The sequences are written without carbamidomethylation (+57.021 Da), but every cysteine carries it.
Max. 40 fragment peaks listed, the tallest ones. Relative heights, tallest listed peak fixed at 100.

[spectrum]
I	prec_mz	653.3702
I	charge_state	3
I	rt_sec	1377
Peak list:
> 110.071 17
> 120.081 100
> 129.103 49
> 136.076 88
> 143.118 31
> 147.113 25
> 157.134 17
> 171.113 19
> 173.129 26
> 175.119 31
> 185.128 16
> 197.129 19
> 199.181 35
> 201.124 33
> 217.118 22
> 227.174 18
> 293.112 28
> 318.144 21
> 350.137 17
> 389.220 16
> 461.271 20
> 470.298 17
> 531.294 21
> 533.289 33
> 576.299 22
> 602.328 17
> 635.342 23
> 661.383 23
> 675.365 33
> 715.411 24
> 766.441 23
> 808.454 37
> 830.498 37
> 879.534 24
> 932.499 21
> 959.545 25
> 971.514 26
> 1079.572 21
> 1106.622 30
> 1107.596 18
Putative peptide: KPLANELLFGSLVDGGTVK (prob. 0.90)
Mods: none
Elemental formula: C89H148N22O27
Theoretical neutral mass: 1957.0884 Da
Intensity explained: 34%
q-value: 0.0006
Source protein: ATP-dependent Clp protease, ATP-binding subunit ClpA (VC_1144, Q9KSW2)
Position in protein: 717-735
Organism: Vibrio cholerae
Neutral mass: 1957.089 Da
Order not shown by the fragments: K1-L7, G10-L12, G15-V18
Fragment assignments: 120.081 F immonium; 129.103 y1-H2O; 675.365 y7; 147.113 y1; 879.534 b8; 766.441 b7; 635.342 b6-H2O; 576.299 y6; 1079.572 y11; 932.499 y10; 461.271 y5; 197.129 b4-NH3++

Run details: Source species: Vibrio cholerae O1 biovar El Tor str. N16961. Cells lysed by French Press, membranes pelleted by ultracentrifugation, SDS-PAGE gel cut into 10 bands, in-gel trypsin digestion, nanoLC-MS/MS on Orbitrap Fusion Lumos, data-dependent acquisition. Conditions of this sample: strain: N16961; material: membrane fraction; fraction: gel band 10. Protease for the digest: trypsin. The mass spectrometer was Orbitrap Fusion Lumos.